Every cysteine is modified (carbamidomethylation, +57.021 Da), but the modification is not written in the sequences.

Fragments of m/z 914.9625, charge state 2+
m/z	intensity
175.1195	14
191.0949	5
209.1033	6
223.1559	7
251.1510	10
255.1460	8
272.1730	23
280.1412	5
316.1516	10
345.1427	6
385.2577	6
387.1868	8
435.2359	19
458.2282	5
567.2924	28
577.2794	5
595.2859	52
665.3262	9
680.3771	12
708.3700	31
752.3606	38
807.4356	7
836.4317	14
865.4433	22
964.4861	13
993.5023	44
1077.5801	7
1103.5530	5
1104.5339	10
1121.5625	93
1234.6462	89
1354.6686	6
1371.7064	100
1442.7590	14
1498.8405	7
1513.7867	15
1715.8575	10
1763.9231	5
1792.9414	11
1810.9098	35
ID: LSDAAHLQQISTEYPR, very high
PTMs: none
Chemical formula: C79H125N23O27
Theoretical neutral mass: 1827.9115 Da
Matched intensity: 88%
Bonds covered: 12 of 15
Protein match: NYN domain protein (SRIMR7_30740, A0ABY3Z8W1)
Location: 365-380
Species: Streptomyces rimosus
Precursor neutral mass: 1827.910 Da
Order not shown by the fragments: L1-D3, T12-E13
Annotated peaks:
mz,ion
175.1195,y1
209.1033,AH internal
223.1559,HL-CO internal
251.1510,HL internal
255.1460,y2-NH3
272.1730,y2
280.1412,AAH internal
316.1516,b3
345.1427,SDAA internal
387.1868,b4
435.2359,y3
458.2282,b5
567.2924,a6
577.2794,b6-H2O
595.2859,b6
665.3262,y5
680.3771,a7
708.3700,b7
752.3606,y6
836.4317,b8
865.4433,y7
964.4861,b9
993.5023,y8
1077.5801,b10
1103.5530,y9-H2O
1104.5339,y9-NH3
1121.5625,y9
1234.6462,y10
1354.6686,y11-NH3
1371.7064,y11
1513.7867,y13

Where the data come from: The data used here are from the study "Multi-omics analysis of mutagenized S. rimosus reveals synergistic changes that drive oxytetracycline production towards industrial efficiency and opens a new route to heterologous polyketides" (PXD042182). Sample from Streptomyces rimosus subsp. rimosus. The sample: material: cells. Protease: trypsin. Measurements were performed with Q Exactive HF as the instrument. Processing: isotope clusters collapsed and converted to charge 1; other peaks left as measured.